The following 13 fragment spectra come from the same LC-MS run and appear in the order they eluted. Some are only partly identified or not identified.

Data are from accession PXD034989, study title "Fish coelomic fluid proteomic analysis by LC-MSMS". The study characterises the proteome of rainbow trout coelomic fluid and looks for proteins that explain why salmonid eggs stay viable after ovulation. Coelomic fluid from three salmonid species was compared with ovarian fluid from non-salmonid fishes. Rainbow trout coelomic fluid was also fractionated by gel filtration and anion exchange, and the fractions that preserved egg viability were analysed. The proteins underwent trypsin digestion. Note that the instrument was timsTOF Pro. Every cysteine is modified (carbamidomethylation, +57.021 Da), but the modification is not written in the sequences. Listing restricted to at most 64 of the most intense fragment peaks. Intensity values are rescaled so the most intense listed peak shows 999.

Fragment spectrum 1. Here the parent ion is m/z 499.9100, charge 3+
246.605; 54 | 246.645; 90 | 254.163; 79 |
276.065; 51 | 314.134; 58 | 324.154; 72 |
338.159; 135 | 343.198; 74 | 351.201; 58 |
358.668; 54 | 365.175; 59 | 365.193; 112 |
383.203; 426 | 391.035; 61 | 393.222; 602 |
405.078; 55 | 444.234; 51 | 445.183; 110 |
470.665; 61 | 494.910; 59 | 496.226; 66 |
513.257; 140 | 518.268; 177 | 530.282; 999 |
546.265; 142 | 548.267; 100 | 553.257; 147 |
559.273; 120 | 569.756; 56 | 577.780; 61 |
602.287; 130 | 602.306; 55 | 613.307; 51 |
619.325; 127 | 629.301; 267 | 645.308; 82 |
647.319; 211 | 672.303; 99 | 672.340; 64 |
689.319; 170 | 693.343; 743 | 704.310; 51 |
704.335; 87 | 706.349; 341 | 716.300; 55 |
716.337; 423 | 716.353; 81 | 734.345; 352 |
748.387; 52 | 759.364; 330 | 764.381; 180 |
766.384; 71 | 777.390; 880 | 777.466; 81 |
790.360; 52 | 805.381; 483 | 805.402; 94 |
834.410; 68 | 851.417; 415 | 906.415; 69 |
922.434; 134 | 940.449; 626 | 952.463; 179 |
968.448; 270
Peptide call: RPEYTSAYHFAR
Reliability: confident
Explained peaks: 530.282 (y4+), 777.390 (a7+), 693.343 (y5+), 940.449 (a8+), 393.222 (y3+), 805.381 (b7+), 383.203 (b3+), 716.337 (b6-H2O+), 851.417 (y7+), 734.345 (b6+), 706.349 (a6+), 968.448 (b8+), 629.301 (b5-H2O+), 647.319 (b5+), 764.381 (y6+), 952.463 (y8+), 518.268 (a4+), 553.257 (b9++), 546.265 (b4+), 513.257 (y4-NH3+), 365.193 (b3-H2O+), 254.163 (b2+), 358.668 (b6-H2O++)

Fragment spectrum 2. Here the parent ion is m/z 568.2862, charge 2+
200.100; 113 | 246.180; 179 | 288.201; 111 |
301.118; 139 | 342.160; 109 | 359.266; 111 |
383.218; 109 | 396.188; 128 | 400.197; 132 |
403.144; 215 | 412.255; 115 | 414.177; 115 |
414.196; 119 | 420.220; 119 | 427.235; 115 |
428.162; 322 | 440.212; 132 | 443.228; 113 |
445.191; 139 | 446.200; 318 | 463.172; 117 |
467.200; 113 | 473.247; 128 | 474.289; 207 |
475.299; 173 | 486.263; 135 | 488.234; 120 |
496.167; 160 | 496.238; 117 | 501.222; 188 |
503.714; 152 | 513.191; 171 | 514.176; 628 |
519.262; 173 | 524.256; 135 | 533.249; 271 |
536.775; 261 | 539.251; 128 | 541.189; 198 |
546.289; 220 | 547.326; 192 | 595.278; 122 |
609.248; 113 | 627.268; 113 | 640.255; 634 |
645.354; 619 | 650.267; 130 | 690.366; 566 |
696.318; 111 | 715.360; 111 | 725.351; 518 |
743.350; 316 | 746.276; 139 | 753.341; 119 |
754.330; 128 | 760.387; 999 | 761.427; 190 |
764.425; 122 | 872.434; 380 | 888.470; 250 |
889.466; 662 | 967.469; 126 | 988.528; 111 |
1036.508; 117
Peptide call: M(+15.99)VQASEDLVK
Reliability: confident
Explained peaks: 889.466 (y8+), 690.366 (y6+), 872.434 (y8-NH3+), 446.200 (b4+), 533.249 (b5+), 403.144 (int. ASED), 474.289 (y4+), 246.180 (y2+), 445.191 (int. SEDL), 486.263 (y9-NH3++), 359.266 (y3+), 988.528 (y9+)

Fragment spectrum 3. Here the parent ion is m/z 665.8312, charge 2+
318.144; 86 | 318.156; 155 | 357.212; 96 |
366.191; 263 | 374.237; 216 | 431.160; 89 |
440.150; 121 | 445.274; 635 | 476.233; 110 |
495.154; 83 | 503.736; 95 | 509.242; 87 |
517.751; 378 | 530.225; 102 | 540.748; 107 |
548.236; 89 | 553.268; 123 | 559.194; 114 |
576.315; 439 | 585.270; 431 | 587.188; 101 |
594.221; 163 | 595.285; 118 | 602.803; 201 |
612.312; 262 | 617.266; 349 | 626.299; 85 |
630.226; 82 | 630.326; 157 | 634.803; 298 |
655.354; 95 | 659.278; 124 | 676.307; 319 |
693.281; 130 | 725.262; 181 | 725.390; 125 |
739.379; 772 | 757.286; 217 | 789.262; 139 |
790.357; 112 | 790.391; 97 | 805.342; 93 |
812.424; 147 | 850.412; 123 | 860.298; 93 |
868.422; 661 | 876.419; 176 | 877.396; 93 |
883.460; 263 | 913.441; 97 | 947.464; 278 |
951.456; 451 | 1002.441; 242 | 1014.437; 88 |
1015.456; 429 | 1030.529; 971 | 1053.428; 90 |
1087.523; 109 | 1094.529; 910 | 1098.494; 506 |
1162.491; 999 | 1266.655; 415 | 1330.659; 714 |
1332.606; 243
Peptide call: HVFASLPQM(+15.99)ER
Reliability: probable
Explained peaks: 1030.529 (y9-CH4SO+), 1094.529 (y9+), 1330.659 (precursor+), 676.307 (y5+), 947.464 (y8+), 366.191 (b3-H2O+), 883.460 (y8-CH4SO+), 612.312 (y5-CH4SO+), 876.419 (y7+), 812.424 (y7-CH4SO+), 725.390 (y6-CH4SO+), 659.278 (y5-NH3+), 655.354 (b6+)
Probable co-eluting peptide: VAM(+15.99)M(+15.99)EYMAQVK, 2+, precursor 666.80. Ions: 374.237 (y3+), 445.274 (y4+), 576.315 (y5+), 594.221 (b5+), 739.379 (y6+), 757.286 (b6+), 868.422 (y7+), 1015.456 (y8+), 1162.491 (y9+)

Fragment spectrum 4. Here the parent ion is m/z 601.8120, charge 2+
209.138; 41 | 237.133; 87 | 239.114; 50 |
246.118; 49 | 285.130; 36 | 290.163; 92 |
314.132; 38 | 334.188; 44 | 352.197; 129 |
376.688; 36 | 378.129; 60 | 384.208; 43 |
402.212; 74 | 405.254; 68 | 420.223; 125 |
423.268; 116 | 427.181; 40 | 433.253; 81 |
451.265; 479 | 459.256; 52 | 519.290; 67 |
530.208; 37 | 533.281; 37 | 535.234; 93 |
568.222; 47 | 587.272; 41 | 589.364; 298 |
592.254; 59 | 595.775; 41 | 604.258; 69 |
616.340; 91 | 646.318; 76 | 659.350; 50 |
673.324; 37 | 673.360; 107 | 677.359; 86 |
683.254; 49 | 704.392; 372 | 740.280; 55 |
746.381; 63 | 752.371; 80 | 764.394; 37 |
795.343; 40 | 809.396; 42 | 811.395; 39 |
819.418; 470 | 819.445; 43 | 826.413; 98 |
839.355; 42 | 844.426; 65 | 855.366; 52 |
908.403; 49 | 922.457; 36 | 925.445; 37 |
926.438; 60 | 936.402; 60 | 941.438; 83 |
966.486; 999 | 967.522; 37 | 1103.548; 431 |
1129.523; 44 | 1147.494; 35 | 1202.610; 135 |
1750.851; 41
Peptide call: VHFDDLTVTR
Reliability: confident
Explained peaks: 966.486 (y8+), 819.418 (y7+), 1103.548 (y9+), 704.392 (y6+), 589.364 (y5+), 1202.610 (precursor+), 237.133 (b2+), 378.129 (int. FDD), 459.256 (y4-NH3+), 209.138 (a2+)

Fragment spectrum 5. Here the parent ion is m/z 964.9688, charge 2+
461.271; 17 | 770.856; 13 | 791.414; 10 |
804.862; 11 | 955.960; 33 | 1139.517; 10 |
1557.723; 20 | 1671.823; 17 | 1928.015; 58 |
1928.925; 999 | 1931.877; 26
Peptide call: AWLASHQQTDGCIASVGK
Reliability: possible
Explained peaks: 1928.925 (precursor+), 955.960 (precursor-H2O++), 1671.823 (y16+), 461.271 (y5+), 770.856 (y15-H2O++), 804.862 (b15-H2O++), 791.414 (y8+)

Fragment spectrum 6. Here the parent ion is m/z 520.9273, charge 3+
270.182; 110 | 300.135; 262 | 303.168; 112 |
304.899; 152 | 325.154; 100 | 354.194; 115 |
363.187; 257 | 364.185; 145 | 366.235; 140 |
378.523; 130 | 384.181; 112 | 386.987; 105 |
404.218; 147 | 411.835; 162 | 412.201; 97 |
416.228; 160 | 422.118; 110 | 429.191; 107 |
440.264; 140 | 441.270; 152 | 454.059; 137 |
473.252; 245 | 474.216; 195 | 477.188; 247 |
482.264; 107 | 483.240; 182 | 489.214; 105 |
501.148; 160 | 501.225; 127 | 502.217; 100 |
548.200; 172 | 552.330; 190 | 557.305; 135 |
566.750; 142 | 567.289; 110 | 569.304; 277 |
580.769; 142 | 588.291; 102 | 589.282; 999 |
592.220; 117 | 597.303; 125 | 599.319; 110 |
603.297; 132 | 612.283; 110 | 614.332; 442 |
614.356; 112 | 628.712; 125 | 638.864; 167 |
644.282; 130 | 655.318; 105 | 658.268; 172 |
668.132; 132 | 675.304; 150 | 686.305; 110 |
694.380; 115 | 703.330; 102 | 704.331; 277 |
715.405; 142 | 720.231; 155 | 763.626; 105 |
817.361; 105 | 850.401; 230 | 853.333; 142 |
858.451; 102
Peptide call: GKWEIPFNPEDTK
Reliability: probable
Explained peaks: 589.282 (y5+), 614.332 (b5+), 363.187 (y3+), 850.401 (y7+), 474.216 (y4-H2O+), 483.240 (b4-H2O+), 557.305 (int. KWEI), 597.303 (b5-NH3+), 354.194 (b3-H2O+), 686.305 (y6-NH3+), 703.330 (y6+), 858.451 (b7+)

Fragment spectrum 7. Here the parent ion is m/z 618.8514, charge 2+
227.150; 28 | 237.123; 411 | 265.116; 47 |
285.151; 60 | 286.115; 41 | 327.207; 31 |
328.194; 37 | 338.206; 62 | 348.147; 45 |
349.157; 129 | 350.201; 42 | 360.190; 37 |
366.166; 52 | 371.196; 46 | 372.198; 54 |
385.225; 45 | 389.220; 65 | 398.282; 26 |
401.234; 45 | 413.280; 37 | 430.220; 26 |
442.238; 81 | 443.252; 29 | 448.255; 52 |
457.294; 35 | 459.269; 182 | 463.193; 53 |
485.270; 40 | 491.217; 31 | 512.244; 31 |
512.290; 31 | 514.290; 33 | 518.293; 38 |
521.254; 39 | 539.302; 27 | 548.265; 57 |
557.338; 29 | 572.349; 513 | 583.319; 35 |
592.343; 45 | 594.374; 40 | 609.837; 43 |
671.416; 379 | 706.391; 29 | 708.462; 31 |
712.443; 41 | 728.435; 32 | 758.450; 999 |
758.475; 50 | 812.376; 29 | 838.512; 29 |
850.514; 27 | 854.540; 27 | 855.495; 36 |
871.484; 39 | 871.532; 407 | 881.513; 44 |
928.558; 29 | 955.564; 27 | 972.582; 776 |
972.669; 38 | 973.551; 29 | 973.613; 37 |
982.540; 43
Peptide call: TYTLSVINAVR
Reliability: confident
Explained peaks: 758.450 (y7+), 972.582 (y9+), 572.349 (y5+), 237.123 (a2+), 871.532 (y8+), 671.416 (y6+), 459.269 (y4+), 442.238 (y4-NH3+), 548.265 (b5-H2O+), 366.166 (b3+), 265.116 (b2+), 609.837 (precursor-H2O++), 328.194 (y3-NH3+), 955.564 (y9-NH3+)

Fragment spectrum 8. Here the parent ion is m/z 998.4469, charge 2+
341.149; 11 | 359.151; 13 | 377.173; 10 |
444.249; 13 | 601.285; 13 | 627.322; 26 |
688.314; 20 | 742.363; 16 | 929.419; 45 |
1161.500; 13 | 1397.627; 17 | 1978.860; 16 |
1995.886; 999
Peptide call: AETGLESFTMGMNHLSDR
Reliability: probable
Explained peaks: 1995.886 (precursor+), 929.419 (y8+), 627.322 (y5+), 688.314 (b7+), 601.285 (b6+), 359.151 (b4+), 1161.500 (y10+), 341.149 (b4-H2O+), 377.173 (y3+)

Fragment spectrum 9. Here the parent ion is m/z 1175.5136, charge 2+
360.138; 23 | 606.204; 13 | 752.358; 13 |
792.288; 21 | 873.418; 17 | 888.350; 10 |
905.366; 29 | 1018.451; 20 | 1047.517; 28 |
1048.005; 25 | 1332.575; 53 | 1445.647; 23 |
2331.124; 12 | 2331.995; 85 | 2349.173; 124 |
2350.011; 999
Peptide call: EETMDWILPSDYDHAEAEAK
Reliability: probable
Explained peaks: 2350.011 (precursor+), 1332.575 (y12+), 905.366 (b7+), 360.138 (b3+), 1445.647 (y13+), 792.288 (b6+), 1018.451 (b8+), 606.204 (b5+)

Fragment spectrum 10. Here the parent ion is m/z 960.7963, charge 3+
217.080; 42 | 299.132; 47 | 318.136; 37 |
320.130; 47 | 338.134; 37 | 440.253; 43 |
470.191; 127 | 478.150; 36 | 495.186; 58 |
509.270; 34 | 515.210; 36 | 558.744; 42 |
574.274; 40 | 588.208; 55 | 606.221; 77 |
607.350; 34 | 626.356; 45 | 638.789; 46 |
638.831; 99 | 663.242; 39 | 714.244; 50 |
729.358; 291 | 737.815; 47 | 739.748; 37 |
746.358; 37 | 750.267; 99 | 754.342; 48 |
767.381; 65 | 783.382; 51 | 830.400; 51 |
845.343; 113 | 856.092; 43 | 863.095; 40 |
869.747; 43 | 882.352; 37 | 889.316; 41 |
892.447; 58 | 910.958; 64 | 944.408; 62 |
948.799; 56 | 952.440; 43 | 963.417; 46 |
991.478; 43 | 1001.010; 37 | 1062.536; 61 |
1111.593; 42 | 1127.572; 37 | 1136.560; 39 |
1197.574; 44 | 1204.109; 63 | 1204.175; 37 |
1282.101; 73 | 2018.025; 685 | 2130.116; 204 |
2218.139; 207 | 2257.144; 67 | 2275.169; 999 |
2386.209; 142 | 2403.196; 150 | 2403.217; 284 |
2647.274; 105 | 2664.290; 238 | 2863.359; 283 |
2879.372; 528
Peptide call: SETCQGSIVTQNWILTAAHCFSTIR
Reliability: probable
Explained peaks: 2275.169 (y20+), 2018.025 (y17+), 2403.217 (y21+), 2664.290 (y23+), 2218.139 (y19+), 2386.209 (y21-NH3+), 845.343 (b8-H2O+), 2647.274 (y23-NH3+), 638.831 (y11++), 750.267 (b7+), 606.221 (b5+), 2257.144 (y20-H2O+), 944.408 (b9-H2O+), 588.208 (b5-H2O+), 783.382 (y6+), 991.478 (y8+), 217.080 (b2+), 663.242 (b6+), 1001.010 (y17-NH3++), 318.136 (b3+)

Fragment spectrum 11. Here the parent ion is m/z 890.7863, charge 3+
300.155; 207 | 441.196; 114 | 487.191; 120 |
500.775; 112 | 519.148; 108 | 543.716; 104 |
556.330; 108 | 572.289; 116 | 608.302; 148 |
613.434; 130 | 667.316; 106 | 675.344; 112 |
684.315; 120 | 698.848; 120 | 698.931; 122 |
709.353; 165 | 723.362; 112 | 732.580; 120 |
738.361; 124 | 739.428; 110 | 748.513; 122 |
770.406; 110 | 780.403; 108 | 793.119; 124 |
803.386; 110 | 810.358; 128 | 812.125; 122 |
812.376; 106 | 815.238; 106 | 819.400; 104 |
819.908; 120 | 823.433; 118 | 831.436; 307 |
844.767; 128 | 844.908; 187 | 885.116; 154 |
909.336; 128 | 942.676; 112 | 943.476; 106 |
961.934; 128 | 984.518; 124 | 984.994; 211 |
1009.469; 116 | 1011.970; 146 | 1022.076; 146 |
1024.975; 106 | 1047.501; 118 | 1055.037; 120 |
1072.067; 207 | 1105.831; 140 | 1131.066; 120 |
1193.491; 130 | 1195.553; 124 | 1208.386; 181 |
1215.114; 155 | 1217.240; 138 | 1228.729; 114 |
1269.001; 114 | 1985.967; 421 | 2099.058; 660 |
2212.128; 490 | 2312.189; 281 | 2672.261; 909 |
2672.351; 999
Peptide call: ELDTLITDTMAELTVYKEDIQTK
Reliability: possible
Explained peaks: 2099.058 (y18+), 2212.128 (y19+), 1985.967 (y17+), 984.994 (y17-NH3++), 885.116 (precursor-NH3+++), 572.289 (b5+), 441.196 (b4-H2O+)

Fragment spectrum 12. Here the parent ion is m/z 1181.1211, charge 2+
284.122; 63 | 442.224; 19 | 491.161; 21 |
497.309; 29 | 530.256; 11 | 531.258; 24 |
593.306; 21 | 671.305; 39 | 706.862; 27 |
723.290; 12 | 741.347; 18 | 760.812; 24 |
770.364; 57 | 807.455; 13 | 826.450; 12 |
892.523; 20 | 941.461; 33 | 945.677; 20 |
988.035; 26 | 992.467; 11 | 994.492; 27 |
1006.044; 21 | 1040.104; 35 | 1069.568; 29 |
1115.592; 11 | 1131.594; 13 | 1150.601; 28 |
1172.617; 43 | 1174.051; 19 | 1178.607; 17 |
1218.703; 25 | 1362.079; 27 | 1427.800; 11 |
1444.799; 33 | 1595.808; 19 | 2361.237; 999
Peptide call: (-17.03)-QLYPADVFPEDFSILATVKPK
Reliability: possible
Explained peaks: 2361.237 (precursor+), 770.364 (b7+), 1172.617 (precursor-NH3++), 671.305 (b6+), 1444.799 (y13+), 1218.703 (y11+), 1427.800 (y13-NH3+)

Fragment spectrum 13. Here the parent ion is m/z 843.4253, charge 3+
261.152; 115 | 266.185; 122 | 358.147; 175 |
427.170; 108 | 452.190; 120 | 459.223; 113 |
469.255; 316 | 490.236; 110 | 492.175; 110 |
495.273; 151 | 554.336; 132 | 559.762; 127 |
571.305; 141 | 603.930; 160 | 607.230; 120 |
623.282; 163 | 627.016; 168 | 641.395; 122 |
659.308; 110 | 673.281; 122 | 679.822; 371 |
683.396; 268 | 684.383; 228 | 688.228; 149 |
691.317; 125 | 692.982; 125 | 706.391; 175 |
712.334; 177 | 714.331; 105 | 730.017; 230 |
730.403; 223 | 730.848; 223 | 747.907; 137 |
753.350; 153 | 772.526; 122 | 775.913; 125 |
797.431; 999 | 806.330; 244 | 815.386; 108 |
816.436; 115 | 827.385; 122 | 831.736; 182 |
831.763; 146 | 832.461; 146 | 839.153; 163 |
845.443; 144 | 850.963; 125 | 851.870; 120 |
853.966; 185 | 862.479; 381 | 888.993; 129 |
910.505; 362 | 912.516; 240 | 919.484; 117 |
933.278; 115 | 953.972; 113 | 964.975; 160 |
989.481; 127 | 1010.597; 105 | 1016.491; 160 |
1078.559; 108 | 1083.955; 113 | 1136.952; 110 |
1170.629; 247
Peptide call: EM(+15.99)VSDLDPLTQLM(+15.99)LINTIFFR
Reliability: probable
Explained peaks: 797.431 (y6+), 910.505 (y7+), 469.255 (y3+), 683.396 (y5+), 1170.629 (y9+), 806.330 (b7+), 358.147 (b3-H2O+), 706.391 (y11++), 747.907 (y12-H2O++), 673.281 (b6-H2O+), 919.484 (y15++), 490.236 (int. TQLM(+15.99))